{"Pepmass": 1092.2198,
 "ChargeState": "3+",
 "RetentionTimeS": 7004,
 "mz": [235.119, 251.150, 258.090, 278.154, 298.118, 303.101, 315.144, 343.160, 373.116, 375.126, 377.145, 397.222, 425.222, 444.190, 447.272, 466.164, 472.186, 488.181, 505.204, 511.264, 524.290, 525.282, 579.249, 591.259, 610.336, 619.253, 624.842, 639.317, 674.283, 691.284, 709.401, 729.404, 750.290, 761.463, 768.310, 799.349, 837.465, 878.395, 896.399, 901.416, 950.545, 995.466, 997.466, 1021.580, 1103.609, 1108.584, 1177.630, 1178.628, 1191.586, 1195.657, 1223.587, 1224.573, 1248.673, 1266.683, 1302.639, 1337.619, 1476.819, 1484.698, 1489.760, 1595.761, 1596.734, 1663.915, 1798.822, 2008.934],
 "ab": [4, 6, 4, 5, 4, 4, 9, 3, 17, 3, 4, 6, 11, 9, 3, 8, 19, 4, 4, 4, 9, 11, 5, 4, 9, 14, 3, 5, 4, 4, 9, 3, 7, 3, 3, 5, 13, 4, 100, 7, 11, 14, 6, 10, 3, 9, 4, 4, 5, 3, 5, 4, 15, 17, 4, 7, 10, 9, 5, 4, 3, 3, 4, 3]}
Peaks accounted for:
y2 +MK: 278.15
y3 +F: 425.22
y4 +V: 524.29
y5 +D: 639.32
y6 +C[+57.0215]: 799.35
y7 +P: 896.40
y8 +V: 995.47
y10 +DL: 1223.59
y11 +N: 1337.62
y12 +F: 1484.70
y14 +WQ: 1798.82
b4: 511.26
b5 +V: 610.34
b6 +V: 709.40
b8 +GA: 837.47
b9 +L: 950.55
b10 +A: 1021.58
b12 +SS: 1195.66
b13 +A: 1266.68
b15 +PI: 1476.82
y7-H2O: 878.40
b12-H2O: 1177.63
b13-H2O: 1248.67
b13-H2O²⁺: 624.84
PH internal: 235.12
HL internal: 251.15
PC[+57.0215] internal: 258.09
WQ internal: 315.14
NDL internal: 343.16
PC[+57.0215]D internal: 373.12
FND internal: 377.15
PIW internal: 397.22
PHLV internal: 447.27
VPC[+57.0215]D internal: 472.19
QFND internal: 505.20
PIWQ internal: 525.28
PC[+57.0215]DVF internal: 619.25
PC[+57.0215]DVFM internal: 750.29
b12-H2O M+1: 1178.63
Interpretation: YPHLVVGALASSAPIWQFNDLVPC[+57.0215]DVFMK [very strong]
PTMs: carbamidomethylation on C24
Chemical formula: C153H228N36O40S2
Monoisotopic mass: 3273.6355 Da
Mass error: +0.6 ppm
Share of listed intensity explained: 78%
Bond coverage: 19 of 28
Observed mass: 3273.638 Da

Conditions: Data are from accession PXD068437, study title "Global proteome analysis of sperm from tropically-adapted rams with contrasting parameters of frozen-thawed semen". Source species: Ovis aries. Digestion was done with trypsin. The mass spectrometer was Q Exactive Plus.